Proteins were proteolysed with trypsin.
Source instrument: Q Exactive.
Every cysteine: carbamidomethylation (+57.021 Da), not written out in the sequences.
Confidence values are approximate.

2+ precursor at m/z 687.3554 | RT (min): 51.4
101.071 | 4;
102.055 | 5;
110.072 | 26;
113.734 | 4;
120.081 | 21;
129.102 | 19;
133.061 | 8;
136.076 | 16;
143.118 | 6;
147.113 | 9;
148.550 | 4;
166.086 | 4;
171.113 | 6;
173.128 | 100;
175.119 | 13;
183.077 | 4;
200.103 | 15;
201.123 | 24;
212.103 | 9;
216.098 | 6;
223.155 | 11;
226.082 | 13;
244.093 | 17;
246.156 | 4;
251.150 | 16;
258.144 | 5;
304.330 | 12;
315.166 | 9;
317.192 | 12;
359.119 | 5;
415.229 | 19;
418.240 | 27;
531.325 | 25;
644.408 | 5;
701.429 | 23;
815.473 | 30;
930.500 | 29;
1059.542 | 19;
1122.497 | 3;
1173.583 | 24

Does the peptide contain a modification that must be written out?
Nope.

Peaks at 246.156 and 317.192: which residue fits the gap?
A residue mass of 71.037, that of alanine (A), matches the observed gap of 71.036.

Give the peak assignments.
175.119 = y1 +R, 246.156 = y2 +A, 317.192 = y3 +A, 418.240 = y4 +T, 531.325 = y5 +I, 644.408 = y6 +L, 701.429 = y7 +G, 815.473 = y8 +N, 930.500 = y9 +D, 1059.542 = y10 +E, 1173.583 = y11 +N, 201.123 = b2 +SI, 315.166 = b3 +N, 173.128 = a2, 143.118 = GL-CO internal, 171.113 = GL internal, 216.098 = NE-CO internal, 226.082 = NE-H2O internal, 244.093 = NE internal, 359.119 = NED internal, 102.055 = immonium E

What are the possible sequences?
SINEDNGLITAAR
How sure: 99%